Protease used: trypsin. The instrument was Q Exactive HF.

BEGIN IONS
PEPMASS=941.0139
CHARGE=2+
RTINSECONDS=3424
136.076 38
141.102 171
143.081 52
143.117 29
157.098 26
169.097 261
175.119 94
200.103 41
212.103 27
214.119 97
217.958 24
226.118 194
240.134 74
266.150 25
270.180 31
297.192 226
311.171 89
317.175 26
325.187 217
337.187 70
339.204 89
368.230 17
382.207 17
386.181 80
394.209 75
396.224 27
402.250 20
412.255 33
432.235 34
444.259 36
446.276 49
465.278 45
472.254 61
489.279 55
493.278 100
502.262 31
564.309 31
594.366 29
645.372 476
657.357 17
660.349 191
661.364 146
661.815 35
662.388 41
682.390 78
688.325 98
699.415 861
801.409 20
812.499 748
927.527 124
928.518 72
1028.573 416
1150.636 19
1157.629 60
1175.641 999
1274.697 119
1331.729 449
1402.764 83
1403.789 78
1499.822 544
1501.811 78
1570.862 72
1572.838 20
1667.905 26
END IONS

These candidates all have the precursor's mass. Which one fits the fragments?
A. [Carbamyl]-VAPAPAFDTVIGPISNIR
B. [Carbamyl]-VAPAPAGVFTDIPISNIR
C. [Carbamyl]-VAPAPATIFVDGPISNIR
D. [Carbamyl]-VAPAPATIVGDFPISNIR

Candidate B. A count of matched b and y ions gives 13 for A, 17 for B, 13 for C and 13 for D.

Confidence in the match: probable
Fragment ions:
- 141.102: AP-CO internal
- 143.081: b1
- 157.098: GV internal
- 169.097: AP internal
- 175.119: y1
- 214.119: b2
- 226.118: PAG internal
- 240.134: APA internal
- 266.150: PAP internal
- 311.171: b3
- 325.187: PAGV internal
- 337.187: APAP internal
- 382.207: b4
- 394.209: PAPAG internal
- 402.250: y3
- 472.254: y4-NH3
- 489.279: y4
- 493.278: PAPAGV internal
- 682.390: y6-NH3
- 699.415: y6
- 812.499: y7
- 927.527: y8
- 1028.573: y9
- 1157.629: y10-H2O
- 1175.641: y10
- 1331.729: y12
- 1402.764: y13
- 1499.822: y14
- 1570.862: y15
- 1667.905: y16